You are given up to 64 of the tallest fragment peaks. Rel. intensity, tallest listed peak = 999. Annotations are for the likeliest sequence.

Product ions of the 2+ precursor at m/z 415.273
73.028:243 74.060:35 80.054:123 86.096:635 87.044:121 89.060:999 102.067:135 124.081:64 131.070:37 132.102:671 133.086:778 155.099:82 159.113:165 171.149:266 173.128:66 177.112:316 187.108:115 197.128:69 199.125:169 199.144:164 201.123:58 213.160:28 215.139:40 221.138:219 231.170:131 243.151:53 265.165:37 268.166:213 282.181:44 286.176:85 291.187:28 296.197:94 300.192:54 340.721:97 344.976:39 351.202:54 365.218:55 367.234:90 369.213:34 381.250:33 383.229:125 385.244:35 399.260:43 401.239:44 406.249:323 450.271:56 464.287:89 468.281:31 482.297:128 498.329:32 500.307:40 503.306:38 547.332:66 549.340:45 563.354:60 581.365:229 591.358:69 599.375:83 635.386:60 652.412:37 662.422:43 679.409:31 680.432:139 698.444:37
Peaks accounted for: 132.102 (y1 +L), 231.170 (y2 +V), 199.144 (b2 +VV), 286.176 (b3 +S), 385.244 (b4 +V), 498.329 (b5 +L), 599.375 (b6 +T), 698.444 (b7 +V), 213.160 (y2-H2O), 268.166 (b3-H2O), 367.234 (b4-H2O), 581.365 (b6-H2O), 680.432 (b7-H2O), 171.149 (a2), 282.181 (int(SVL-H2O)), 300.192 (int(SVL)), 399.260 (int(VSVL)), 401.239 (int(SVLT)), 74.060 (imm(T)), 86.096 (imm(L/I))
ID: VVSVLTVL
Estimated confidence: very strong
Chemical formula: C39H72N8O11; Bond coverage: 6 of 7; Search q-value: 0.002; Neutral mass: 828.531 Da; Cleavage: one end was not made by the enzyme

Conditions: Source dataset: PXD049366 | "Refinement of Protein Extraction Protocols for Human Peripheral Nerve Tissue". The specimen is from Homo sapiens. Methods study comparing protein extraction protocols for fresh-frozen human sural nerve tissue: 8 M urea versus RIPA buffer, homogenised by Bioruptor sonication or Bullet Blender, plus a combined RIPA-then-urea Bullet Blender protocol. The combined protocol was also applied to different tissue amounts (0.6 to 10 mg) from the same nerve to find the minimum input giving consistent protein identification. Experimental condition: material: sural nerve tissue, fresh frozen; extract: RIPA buffer then 8 M urea, Bullet Blender; dose: 10000 µg tissue. Protease: trypsin. Precursors were fragmented using HCD; instrument: Orbitrap Eclipse.